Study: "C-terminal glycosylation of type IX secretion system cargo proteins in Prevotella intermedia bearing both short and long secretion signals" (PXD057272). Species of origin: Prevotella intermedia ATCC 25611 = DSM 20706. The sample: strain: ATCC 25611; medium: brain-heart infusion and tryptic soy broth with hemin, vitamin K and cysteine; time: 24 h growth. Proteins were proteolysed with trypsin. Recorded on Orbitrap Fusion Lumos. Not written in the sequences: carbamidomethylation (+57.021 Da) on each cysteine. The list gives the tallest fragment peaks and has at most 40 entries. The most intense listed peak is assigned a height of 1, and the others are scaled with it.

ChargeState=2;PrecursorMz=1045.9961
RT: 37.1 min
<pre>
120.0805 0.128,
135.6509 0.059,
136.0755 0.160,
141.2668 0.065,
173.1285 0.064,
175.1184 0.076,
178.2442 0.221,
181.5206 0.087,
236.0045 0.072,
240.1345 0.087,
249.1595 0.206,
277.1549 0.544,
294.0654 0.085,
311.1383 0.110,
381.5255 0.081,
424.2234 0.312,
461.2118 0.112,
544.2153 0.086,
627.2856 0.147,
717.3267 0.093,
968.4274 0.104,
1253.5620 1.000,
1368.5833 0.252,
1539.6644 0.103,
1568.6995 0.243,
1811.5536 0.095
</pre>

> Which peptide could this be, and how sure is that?
LYFVSIDPTSHNQQGNDR
Match probability: 0.99

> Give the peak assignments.
imm. F	120.0805
imm. Y	136.0755
y1	175.1184
a2	249.1595
b2	277.1549
int(YF)	311.1383
b3	424.2234
y4	461.2118
y11(2+)	627.2856
y6	717.3267
y8	968.4274
y11	1253.5620
y12	1368.5833
y14	1568.6995